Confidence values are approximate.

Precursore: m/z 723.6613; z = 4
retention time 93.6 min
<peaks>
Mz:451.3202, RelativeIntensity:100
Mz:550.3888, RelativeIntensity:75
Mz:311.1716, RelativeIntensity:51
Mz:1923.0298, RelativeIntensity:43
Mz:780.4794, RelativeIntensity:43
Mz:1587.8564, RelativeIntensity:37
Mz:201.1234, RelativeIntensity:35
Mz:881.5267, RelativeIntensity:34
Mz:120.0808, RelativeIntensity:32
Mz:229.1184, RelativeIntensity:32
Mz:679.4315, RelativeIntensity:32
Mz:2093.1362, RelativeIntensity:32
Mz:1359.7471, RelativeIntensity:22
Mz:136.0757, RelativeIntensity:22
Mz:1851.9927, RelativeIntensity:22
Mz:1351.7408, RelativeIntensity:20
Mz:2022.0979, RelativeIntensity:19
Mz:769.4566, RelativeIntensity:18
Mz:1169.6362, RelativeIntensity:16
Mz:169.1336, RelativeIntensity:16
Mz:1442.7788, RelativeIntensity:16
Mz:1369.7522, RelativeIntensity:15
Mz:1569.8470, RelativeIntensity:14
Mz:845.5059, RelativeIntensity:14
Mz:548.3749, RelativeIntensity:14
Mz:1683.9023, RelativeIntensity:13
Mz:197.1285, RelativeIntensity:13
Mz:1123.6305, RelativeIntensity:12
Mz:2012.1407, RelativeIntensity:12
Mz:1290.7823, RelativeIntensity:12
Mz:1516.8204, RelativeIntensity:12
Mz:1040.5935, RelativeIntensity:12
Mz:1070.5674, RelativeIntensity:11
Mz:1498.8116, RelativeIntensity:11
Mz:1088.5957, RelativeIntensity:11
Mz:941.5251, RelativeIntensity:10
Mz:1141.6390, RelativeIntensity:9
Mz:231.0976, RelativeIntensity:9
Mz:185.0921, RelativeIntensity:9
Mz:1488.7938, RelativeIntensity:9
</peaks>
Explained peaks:
- 451.3202: y1
- 550.3888: y2
- 311.1716: internal PVN
- 780.4794: y4
- 1587.8564: b15
- 201.1234: a2
- 881.5267: y5
- 120.0808: F immonium
- 229.1184: b2
- 679.4315: y3
- 1351.7408: b13-H2O
- 769.4566: b7
- 1169.6362: b11
- 169.1336: internal PV-CO
- 1369.7522: b13
- 1569.8470: b15-H2O
- 197.1285: internal PV
- 1516.8204: b14
- 1070.5674: b10
- 1498.8116: b14-H2O
- 1141.6390: a11
- 231.0976: internal ET
Top candidate: VETGILRP(ox)GMVVTFAPVNITTEVK(tmtpro), 0.70; alternatively VETGILRPGM(ox)VVTFAPVNITTEVK(tmtpro), 0.30
These differ only in where the modification sits.
Measured neutral mass: 2890.616 Da

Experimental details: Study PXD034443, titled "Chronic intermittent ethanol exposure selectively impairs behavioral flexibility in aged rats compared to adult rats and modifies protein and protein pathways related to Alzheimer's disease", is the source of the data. The material is from Rattus norvegicus. Sample conditions: material: hippocampus; time: young adult (8 weeks old at start); tmt mix: ethanol gavage and water gavage rats; fraction: 5. Digestion was done with trypsin. The mass spectrometer used for acquisition was Q Exactive HF.